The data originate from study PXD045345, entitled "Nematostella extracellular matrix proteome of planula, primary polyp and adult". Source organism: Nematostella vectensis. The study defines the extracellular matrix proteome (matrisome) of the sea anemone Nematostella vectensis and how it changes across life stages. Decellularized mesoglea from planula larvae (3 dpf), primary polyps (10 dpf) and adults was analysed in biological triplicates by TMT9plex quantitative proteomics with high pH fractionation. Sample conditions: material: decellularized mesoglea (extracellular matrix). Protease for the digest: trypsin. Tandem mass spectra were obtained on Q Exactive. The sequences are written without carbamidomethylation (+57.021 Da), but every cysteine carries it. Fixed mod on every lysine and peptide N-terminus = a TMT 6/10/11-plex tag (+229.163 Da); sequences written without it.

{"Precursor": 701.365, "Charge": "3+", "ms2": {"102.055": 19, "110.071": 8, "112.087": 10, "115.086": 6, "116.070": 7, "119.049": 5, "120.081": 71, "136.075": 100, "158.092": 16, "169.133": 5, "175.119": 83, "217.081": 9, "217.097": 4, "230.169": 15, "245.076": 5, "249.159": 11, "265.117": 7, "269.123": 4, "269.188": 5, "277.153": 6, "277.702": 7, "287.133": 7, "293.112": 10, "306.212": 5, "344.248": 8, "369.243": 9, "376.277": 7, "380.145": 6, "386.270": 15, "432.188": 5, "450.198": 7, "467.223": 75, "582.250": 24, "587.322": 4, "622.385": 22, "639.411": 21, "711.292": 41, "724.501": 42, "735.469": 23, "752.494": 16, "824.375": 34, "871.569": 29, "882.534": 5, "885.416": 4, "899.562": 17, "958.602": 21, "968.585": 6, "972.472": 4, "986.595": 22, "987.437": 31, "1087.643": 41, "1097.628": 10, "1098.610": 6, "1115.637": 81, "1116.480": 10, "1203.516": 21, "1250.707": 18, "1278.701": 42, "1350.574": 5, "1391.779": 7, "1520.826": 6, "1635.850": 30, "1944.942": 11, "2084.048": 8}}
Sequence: RPVGLFSEYIEDYER
Estimated probability: 0.99
Could also be: -
Modifications: only the fixed ones; Molecular formula: C93[13C]4H145N22[15N]O29; Share of listed intensity explained: 90%; Cleavages seen: 11 of 14; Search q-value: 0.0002; Neutral mass: 2101.073 Da; Order taken from the database: P2-G4, Y13-E14
Marked peaks: 175.119 is y1; 467.223 is y3; 582.250 is y4; 711.292 is y5; 824.375 is y6; 987.437 is y7; 1116.480 is y8; 1203.516 is y9; 1350.574 is y10; 386.270 is b1; 639.411 is b4; 752.494 is b5; 899.562 is b6; 986.595 is b7; 1115.637 is b8; 1278.701 is b9; 1391.779 is b10; 1520.826 is b11; 1635.850 is b12; 158.092 is y1-NH3; 287.133 is y2-NH3; 450.198 is y3-NH3; 622.385 is b4-NH3; 735.469 is b5-NH3; 882.534 is b6-NH3; 968.585 is b7-H2O; 1097.628 is b8-H2O; 1098.610 is b8-NH3; 724.501 is a5; 871.569 is a6; 958.602 is a7; 1087.643 is a8; 1250.707 is a9; 217.081 is SE internal; 245.076 is ED internal; 249.159 is YI-CO internal; 265.117 is EY-CO internal; 277.153 is YI internal; 293.112 is EY internal; 380.145 is SEY internal; 102.055 is Imm-E; 112.087 is Imm-R-NH3; 120.081 is Imm-F; 136.075 is Imm-Y; 230.169 is intact tag